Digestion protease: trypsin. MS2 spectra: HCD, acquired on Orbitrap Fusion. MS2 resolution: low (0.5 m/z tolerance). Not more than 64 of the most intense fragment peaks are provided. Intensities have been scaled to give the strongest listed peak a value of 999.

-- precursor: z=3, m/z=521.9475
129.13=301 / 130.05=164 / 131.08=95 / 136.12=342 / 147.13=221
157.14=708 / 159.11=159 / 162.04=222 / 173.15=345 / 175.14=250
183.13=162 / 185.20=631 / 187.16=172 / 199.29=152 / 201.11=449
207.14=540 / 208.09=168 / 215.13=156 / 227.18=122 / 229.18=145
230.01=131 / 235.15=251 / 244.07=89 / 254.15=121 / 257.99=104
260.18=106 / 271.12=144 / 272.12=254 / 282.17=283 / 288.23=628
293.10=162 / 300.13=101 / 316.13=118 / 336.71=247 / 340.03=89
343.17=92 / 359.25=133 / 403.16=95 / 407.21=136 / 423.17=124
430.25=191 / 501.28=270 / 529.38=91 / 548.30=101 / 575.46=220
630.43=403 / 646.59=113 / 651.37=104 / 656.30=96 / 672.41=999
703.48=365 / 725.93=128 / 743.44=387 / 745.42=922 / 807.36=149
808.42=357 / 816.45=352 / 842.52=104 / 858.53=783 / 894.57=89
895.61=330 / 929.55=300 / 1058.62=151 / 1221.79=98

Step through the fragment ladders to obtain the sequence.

Precursor at m/z 521.9475 and 3+, hence neutral mass 1562.821 Da.

y series, read from the C-terminus, starting from water plus a proton (19.018):
y1 175.14: +156.12 = R
y2 288.23: +113.09 = L/I
y3 403.16: +114.93 = D
y ion 703.48: +300.32 = a gap, perhaps H + Y, or N + W
y ion 816.45: +112.97 = L/I
y ion 929.55: +113.10 = L/I
y ion 1058.62: +129.07 = E
y ion 1221.79: +163.17 = Y
Subtract the last y ion from the whole peptide (MH+): 342.04 = a gap, perhaps R + W

b ladder (N-terminus first), start = proton (1.007):
b2 201.11: +200.10 = a gap, perhaps A + E, or L/I + S, or T + V
b3 272.12: +71.01 = A
b4 343.17: +71.05 = A

Partial sequence: {200.10}AAYELL{300.32}DLR. Any L could be I.

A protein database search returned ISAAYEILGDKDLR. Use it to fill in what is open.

IS weighs 200.116, for the gap of 200.10.
GDK weighs 300.143, for the gap of 300.32.
Its calculated mass is 1562.830 Da, and the precursor gives 1562.821.

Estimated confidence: near certain
Assigned peaks:
y1-H2O 157.14
y2 288.23
b2 201.11
y6 703.48
y7 816.45
a2 173.15
Imm-Y 136.12
y8 929.55
b3 272.12
y1 175.14
b2-H2O 183.13
y9 1058.62
y13 2+ 725.93
b3-H2O 254.15
y10 1221.79
y3 403.16
b4 343.17